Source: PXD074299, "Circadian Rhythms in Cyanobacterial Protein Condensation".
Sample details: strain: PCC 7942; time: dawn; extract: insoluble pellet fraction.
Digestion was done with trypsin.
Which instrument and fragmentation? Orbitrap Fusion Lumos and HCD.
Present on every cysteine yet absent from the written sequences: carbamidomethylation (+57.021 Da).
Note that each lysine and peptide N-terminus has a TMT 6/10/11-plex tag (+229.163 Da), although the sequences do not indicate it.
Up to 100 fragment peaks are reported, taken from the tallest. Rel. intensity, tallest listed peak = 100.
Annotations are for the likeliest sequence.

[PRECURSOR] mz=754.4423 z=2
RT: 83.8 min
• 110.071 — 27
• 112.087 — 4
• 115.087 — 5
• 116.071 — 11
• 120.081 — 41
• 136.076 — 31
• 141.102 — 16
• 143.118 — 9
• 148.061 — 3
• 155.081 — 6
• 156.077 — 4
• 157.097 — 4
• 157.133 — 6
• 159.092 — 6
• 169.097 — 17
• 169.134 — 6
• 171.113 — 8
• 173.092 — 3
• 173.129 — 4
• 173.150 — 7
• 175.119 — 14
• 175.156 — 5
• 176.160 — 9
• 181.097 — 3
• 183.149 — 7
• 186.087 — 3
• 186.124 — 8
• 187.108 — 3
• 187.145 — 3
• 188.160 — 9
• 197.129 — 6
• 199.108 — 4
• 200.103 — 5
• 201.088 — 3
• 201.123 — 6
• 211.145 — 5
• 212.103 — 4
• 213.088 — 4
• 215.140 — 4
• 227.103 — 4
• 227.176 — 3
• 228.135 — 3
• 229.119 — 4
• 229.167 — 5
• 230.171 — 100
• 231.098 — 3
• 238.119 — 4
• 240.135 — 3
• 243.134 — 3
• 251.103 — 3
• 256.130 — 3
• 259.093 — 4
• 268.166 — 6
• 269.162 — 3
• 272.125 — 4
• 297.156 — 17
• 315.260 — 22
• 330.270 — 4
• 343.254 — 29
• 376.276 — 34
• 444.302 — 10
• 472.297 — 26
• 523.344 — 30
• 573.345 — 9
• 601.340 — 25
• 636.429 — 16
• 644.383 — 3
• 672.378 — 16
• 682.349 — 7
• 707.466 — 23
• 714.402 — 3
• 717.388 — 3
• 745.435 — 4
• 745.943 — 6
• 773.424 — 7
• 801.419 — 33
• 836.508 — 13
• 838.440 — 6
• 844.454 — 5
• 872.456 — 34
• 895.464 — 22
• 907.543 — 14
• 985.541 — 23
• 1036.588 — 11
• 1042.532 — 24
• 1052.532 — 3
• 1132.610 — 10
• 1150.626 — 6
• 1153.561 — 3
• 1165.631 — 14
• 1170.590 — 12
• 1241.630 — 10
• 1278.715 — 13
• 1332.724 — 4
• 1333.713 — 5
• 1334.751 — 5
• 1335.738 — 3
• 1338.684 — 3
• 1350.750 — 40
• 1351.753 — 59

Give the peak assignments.
  376.276 y1 +K
  523.344 y2 +F
  636.429 y3 +L
  707.466 y4 +A
  836.508 y5 +E
  907.543 y6 +A
  1036.588 y7 +E
  1165.631 y8 +E
  343.254 b1 +L
  472.297 b2 +E
  601.340 b3 +E
  672.378 b4 +A
  801.419 b5 +E
  872.456 b6 +A
  985.541 b7 +L
  1132.610 b8 +F
  315.260 a1
  444.302 a2
  573.345 a3
  644.383 a4
  773.424 a5
  844.454 a6
  745.435 precursor-H2O^2+
  272.125 int AEA
  120.081 F immonium
  230.171 intact tag
  745.943 precursor-H2O^2+ 13C

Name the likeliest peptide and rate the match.
* LEEAEALFK	near certain